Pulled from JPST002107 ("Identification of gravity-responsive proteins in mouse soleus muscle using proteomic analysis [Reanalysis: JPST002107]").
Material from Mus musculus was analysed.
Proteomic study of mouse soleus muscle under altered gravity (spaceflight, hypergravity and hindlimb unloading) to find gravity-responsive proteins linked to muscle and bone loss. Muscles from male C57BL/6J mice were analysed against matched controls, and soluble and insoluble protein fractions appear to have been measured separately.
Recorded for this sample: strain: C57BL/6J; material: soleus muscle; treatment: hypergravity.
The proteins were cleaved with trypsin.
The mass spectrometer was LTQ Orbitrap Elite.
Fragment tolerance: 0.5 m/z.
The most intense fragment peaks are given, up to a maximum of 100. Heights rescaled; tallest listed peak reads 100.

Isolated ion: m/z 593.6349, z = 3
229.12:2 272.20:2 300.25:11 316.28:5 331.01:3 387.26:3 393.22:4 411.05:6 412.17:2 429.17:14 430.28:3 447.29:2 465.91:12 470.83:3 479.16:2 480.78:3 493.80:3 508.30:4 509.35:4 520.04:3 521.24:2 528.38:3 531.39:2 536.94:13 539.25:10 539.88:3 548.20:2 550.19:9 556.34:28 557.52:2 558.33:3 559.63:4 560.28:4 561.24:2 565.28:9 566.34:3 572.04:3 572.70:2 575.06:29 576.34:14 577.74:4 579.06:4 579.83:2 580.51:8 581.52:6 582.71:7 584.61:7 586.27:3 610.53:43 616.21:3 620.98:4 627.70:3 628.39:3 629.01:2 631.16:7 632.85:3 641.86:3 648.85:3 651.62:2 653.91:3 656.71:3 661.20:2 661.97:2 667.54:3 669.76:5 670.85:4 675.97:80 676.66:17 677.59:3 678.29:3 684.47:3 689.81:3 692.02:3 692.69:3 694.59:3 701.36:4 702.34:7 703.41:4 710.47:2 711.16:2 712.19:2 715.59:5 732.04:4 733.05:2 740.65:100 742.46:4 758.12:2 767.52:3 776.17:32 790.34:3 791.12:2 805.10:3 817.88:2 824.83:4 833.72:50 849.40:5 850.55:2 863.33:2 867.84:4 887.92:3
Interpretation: (ac)-ADAEMAAFGAAAPFLRK
Match confidence: confident
Theoretical neutral mass: 1777.8821 Da
Share of listed intensity explained: 58%
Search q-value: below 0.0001
Protein: Myosin-7 (Myh7, Q91Z83)
Protein positions: 2-18
Measured neutral mass: 1777.883 Da
Residues whose order the peaks leave open: G9-K17
Peak annotations:
y9²⁺	465.91
y10²⁺	539.25
y11²⁺	575.06
y12²⁺	610.53
y13²⁺	675.97
y14²⁺	740.65
y15²⁺	776.17
y16²⁺	833.72
y16³⁺	556.34
b2	229.12
b3	300.25
b4	429.17
b7	702.34
b8	849.40
a3	272.20
b4+i	430.28
b7+i	703.41
b8+i	850.55